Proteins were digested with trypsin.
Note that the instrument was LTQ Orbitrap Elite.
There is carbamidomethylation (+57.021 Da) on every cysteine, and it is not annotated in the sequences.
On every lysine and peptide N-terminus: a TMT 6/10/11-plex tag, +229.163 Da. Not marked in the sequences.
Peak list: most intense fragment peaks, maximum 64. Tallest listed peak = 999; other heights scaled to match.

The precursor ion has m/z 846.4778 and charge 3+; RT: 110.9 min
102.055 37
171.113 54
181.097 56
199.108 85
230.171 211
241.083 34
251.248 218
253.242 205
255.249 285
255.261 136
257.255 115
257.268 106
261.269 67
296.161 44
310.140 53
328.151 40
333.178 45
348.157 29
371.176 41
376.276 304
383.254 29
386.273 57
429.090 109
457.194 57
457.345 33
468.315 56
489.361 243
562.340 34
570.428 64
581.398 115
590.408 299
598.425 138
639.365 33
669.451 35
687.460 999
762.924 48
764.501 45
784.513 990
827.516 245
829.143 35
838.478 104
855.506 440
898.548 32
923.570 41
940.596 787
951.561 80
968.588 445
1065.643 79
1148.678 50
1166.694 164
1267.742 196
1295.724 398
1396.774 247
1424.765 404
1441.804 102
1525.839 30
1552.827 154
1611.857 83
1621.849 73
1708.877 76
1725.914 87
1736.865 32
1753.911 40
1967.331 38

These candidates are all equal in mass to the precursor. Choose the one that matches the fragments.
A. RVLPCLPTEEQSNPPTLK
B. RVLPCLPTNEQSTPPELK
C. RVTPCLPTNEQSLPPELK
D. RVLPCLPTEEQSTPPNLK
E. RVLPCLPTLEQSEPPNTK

Answer: A

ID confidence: firm, 99%
Explained peaks: 687.460 y4, 784.513 y5, 940.596 a6, 968.588 b6, 855.506 b5, 1424.765 b10, 1295.724 b9, 376.276 y1, 590.408 y3, 1396.774 a10, 827.516 a5, 489.361 y2, 230.171 cleaved tag, 1267.742 a9, 1166.694 b8, 1552.827 b11, 598.425 b3, 581.398 b3-NH3, 838.478 b5-NH3, 1725.914 a13, 199.108 internal PT, 951.561 b6-NH3, 1065.643 b7, 1621.849 b12-H2O, 570.428 a3, 457.194 internal PTEE, 386.273 b1, 181.097 internal PT-H2O, 468.315 b2-NH3, 171.113 internal PT-CO, 310.140 internal PTE-H2O, 1148.678 b8-H2O, 296.161 internal PPT, 371.176 internal LPC, 328.151 internal PTE, 1753.911 b13, 102.055 immonium E, 669.451 y4-H2O, 639.365 b9-H2O 2+, 457.345 a2, 1736.865 b13-NH3, 898.548 y6